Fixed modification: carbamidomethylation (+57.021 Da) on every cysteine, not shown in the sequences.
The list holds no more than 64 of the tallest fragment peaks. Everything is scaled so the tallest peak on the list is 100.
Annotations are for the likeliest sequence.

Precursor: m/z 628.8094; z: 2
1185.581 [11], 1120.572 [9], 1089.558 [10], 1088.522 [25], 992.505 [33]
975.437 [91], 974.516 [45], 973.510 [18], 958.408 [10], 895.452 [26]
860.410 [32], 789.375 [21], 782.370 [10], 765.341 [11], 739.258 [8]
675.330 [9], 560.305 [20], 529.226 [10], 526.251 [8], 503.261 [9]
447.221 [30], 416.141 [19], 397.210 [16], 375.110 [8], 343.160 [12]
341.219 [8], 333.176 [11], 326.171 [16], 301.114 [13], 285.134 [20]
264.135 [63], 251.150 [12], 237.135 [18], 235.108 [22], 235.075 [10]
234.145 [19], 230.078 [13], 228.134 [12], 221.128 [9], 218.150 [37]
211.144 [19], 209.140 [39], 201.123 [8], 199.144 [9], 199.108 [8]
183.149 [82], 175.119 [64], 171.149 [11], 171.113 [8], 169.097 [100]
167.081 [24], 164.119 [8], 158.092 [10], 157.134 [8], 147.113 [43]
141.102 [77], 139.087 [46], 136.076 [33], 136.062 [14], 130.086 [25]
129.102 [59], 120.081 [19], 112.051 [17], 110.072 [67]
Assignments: 147.113 [y1 +K]; 218.150 [y2 +A]; 333.176 [y3 +D]; 447.221 [y4 +N]; 560.305 [y5 +I]; 675.330 [y6 +D]; 789.375 [y7 +N]; 860.410 [y8 +A]; 975.437 [y9 +N[+0.9840]]; 1088.522 [y10 +I]; 1185.581 [y11 +P]; 169.097 [b2 +AP]; 397.210 [b4 +IN[+0.9840]]; 129.102 [y1-H2O]; 130.086 [y1-NH3]; 201.123 [y2-NH3]; 958.408 [y9-NH3]; 141.102 [a2]; 301.114 [int(N[+0.9840]AN)]; 326.171 [int(PIN[+0.9840])]; 343.160 [int(NDI)]; 416.141 [int(N[+0.9840]AND)]
Candidates, best first:
* APIN[+0.9840]ANDINDAK - 0.99
Error: -0.2 ppm; Bonds covered: 11 of 11; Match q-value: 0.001

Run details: Species in the dataset: Spodoptera frugiperda and Trichoplusia ni. Recorded for this sample: strain: Sf21; material: cells; extract: tryptic peptides, high pH reversed-phase prefractionated; method: MaxQuant Andromeda peak list, HCD FTMS. Digested with trypsin. Where isotope peaks gave a fragment's charge, it was converted to its singly charged m/z.